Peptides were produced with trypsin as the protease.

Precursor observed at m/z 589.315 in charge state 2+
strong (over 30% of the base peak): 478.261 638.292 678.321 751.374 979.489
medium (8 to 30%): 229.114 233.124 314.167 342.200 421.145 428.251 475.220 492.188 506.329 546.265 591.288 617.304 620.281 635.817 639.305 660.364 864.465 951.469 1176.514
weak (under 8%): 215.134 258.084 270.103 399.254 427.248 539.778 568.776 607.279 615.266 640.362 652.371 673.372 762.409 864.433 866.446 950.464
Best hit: VVDLIC(cam)PYAK (secure, 99%)
Elemental formula: C54H88N12O15S | Theoretical neutral mass: 1176.6213 Da | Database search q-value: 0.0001
Peak labels:
ion	m/z
internal DL	229.114
b3	314.167
internal DLI	342.200
a4	399.254
b4	427.248
y4	478.261
internal C(cam)PYA	492.188
y9^2+	539.778
y5	638.292
y6	751.374
y7	864.465
y8	979.489